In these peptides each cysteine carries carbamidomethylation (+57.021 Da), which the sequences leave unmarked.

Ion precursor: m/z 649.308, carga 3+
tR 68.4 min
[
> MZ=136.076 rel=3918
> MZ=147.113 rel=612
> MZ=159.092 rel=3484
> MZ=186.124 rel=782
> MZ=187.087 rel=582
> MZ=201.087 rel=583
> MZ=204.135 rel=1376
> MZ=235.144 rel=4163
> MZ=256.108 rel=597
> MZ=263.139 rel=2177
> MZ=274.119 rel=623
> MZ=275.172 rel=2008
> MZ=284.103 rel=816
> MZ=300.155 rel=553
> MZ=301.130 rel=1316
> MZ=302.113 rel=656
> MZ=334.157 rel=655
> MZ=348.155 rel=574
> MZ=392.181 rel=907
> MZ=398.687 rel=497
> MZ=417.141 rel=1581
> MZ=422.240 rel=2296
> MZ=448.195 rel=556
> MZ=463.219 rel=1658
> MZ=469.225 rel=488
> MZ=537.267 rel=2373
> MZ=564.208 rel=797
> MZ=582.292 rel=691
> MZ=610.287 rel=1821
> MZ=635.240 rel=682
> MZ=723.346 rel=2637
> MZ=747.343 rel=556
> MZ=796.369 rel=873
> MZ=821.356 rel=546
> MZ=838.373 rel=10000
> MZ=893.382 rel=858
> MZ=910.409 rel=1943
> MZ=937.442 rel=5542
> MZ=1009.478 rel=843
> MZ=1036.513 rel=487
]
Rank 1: YVEAFWNVVN(deam)WDFAGK
Posterior probability: 0.99
Not ruled out: -
PTMs: deamidation on N10; Matched intensity: 93%; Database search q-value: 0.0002; Protein match: Superoxide dismutase (sodA, Q0KE13); Protein positions: 174-189; Stretches of unproven order: Y1-V2
Assignments: imm Y = 136.076, y1 = 147.113, imm W = 159.092, y2-H2O = 186.124, int. EA = 201.087, y2 = 204.135, a2 = 235.144, b2 = 263.139, int. N(deam)W-CO = 274.119, y3 = 275.172, int. VEA = 300.155, int. WN = 301.130, int. N(deam)W = 302.113, int. FW = 334.157, int. EAF = 348.155, b3 = 392.181, int. N(deam)WD = 417.141, y4 = 422.240, int. FWN = 448.195, b4 = 463.219, y8(2+) = 469.225, y5 = 537.267, int. N(deam)WDF = 564.208, a5 = 582.292, b5 = 610.287, y6 = 723.346, b6 = 796.369, y7 = 838.373, b7-NH3 = 893.382, b7 = 910.409, y8 = 937.442, b8 = 1009.478, y9 = 1036.513

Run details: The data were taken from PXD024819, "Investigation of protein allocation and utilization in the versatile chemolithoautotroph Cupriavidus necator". Species: Cupriavidus necator H16. The sample: strain: H16 (DSM 428); genome: GCA_000009285.2; material: whole cells; setting: chemostat steady state; medium: minimal medium, ammonium limitation (fructose carbon source); dilution rate: 0.25 per hour. Digestion enzyme: trypsin. Run on Q Exactive HF, fragmented with HCD.